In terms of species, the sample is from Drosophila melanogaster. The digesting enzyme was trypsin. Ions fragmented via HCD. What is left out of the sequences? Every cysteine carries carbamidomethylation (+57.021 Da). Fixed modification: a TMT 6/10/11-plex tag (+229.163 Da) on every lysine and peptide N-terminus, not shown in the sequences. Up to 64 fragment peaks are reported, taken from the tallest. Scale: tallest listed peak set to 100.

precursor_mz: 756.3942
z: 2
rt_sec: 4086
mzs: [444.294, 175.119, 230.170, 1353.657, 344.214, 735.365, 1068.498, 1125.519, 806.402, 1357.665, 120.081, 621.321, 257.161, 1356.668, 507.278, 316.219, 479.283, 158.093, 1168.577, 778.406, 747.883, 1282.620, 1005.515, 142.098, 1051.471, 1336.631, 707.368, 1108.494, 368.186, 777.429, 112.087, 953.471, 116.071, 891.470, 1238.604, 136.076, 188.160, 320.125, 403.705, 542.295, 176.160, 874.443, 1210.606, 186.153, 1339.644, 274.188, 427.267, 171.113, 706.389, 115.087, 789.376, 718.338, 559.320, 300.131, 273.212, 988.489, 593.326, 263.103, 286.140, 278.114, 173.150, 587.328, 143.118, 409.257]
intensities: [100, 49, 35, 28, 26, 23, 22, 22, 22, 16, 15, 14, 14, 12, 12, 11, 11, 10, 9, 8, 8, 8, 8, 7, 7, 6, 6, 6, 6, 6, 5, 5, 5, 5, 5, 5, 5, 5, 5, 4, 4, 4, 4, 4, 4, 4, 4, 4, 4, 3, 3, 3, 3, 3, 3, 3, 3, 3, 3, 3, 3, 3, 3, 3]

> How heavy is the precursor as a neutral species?
(m/z − 1.00728) × 2 = 1510.774 Da.

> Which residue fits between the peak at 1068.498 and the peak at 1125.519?
That is a gap of 57.021, so it matches glycine (G) (residue mass 57.021).

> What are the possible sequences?
#1 NYNNAFDGLVR (very strong, 99%)

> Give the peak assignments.
imm(R-NH3) at 112.087, imm(F) at 120.081, imm(Y) at 136.076, internal-GL-CO at 143.118, y1-NH3 at 158.093, internal-GL at 171.113, y1 at 175.119, cleaved tag at 230.170, y2-NH3 at 257.161, internal-FD at 263.103, y2 at 274.188, internal-YN at 278.114, internal-DGL at 286.140, internal-NNA at 300.131, a1 at 316.219, internal-FDG at 320.125, b1 at 344.214, y4-NH3 at 427.267, y4 at 444.294, a2 at 479.283, b2 at 507.278, y5-NH3 at 542.295, y5 at 559.320, a3 at 593.326, b3 at 621.321, y6 at 706.389, a4 at 707.368, b4-NH3 at 718.338, b4 at 735.365, precursor-NH3(2+) at 747.883, y7 at 777.429, a5 at 778.406, b5-NH3 at 789.376, b5 at 806.402, y8-NH3 at 874.443, y8 at 891.470, b6 at 953.471, y9-NH3 at 988.489, y9 at 1005.515, b7-NH3 at 1051.471, b7 at 1068.498, b8-NH3 at 1108.494, b8 at 1125.519, y10 at 1168.577, a9 at 1210.606, b9 at 1238.604

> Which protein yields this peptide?
BcDNA.GH02431 (Dic1, Q9Y166), residues 134 to 144.

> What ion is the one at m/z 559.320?
The signal at m/z 559.320 corresponds to y5, namely the last 5 residues (DGLVR), charge 1+.

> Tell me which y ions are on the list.
y1, y2, y4, y5, y6, y7, y8, y9 and y10.